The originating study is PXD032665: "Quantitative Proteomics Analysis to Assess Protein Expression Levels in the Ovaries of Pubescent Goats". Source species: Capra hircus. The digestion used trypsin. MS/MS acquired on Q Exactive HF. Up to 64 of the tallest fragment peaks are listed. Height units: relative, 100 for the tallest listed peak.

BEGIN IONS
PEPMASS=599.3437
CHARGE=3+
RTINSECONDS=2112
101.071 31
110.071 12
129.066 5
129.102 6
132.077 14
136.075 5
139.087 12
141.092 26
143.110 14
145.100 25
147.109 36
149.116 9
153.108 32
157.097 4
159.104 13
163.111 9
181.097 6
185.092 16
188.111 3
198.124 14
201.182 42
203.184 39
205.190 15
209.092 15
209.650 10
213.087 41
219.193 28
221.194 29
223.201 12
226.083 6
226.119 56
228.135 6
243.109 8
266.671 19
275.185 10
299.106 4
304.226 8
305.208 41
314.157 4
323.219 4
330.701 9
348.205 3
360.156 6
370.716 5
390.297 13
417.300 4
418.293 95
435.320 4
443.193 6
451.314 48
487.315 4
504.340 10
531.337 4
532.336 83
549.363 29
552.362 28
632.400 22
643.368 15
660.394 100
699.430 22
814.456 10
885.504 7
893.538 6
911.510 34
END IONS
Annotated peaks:
ion	m/z
y1 +K[iTRAQ8plex]	451.31
y2 +T	552.36
y3 +F	699.43
y4 +D	814.46
y5 +P	911.51
b1 +[iTRAQ8plex]-L	418.29
b2 +N	532.34
b3 +Q	660.39
b5 +PQ	885.50
b3-NH3	643.37
a1	390.30
a2	504.34
a3	632.40
int PDF	360.16
imm Q	101.07
tag ion	305.21
Rank 1: [iTRAQ8plex]-LNQPQPDFTK[iTRAQ8plex]
Confidence in the match: 0.99
Chemical formula: C67[13C]14H130N20[15N]2O23; Explained intensity: 45%; Bonds covered: 8 of 9; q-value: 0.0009